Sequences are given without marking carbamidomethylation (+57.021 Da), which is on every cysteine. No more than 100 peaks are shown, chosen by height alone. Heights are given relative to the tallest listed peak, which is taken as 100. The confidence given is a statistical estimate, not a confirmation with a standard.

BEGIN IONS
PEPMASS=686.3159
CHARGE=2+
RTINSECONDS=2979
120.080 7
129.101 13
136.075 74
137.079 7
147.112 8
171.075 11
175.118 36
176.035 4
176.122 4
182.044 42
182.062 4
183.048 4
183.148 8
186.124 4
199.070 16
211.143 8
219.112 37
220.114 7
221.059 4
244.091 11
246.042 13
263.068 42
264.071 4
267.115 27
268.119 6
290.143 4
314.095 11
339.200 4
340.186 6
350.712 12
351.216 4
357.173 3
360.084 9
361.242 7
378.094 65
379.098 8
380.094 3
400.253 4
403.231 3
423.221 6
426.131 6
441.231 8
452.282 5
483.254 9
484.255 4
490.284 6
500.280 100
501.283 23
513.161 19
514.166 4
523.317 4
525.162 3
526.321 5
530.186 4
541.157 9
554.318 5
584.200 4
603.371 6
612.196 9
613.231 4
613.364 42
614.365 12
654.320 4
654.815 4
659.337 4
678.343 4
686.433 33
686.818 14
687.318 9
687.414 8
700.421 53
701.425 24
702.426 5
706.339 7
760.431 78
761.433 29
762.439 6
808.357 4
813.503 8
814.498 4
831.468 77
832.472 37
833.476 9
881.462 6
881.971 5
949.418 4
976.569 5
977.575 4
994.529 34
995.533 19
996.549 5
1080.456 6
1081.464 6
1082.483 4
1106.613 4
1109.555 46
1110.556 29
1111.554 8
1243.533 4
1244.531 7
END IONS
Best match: DM[+15.9949]DYAFLPIDR
Confidence in the match: 99%
PTMs: oxidation on M2
Chemical formula: C61H90N14O20S
Measured neutral mass: 1370.617 Da
Marked peaks: 120.080 F immonium, 136.075 Y immonium, 137.079 Y immonium isotope, 175.118 y(1), 176.122 y(1) isotope, 183.148 int. LP-28, 199.070 b(2)-64, 211.143 int. LP, 219.112 int. AF, 220.114 int. AF isotope, 263.068 b(2), 264.071 b(2) isotope, 290.143 y(2), 314.095 b(3)-64, 360.084 b(3)-18, 378.094 b(3), 379.098 b(3) isotope, 403.231 y(3), 426.131 int. M[+15.9949]DY, 483.254 y(4)-17, 484.255 y(4)-17 isotope, 500.280 y(4), 501.283 y(4) isotope, 513.161 a(4), 514.166 a(4) isotope, 541.157 b(4), 584.200 a(5), 612.196 b(5), 613.364 y(5), 614.365 y(5) isotope, 760.431 y(6), 761.433 y(6) isotope, 762.439 y(6) 2nd isotope, 831.468 y(7), 832.472 y(7) isotope, 833.476 y(7) 2nd isotope, 994.529 y(8), 995.533 y(8) isotope, 1082.483 b(9), 1109.555 y(9), 1110.556 y(9) isotope, 1111.554 y(9) 2nd isotope

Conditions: Species: Caenorhabditis elegans. Enzyme: trypsin. Instrument: Orbitrap Exploris 480 (fragmentation by HCD).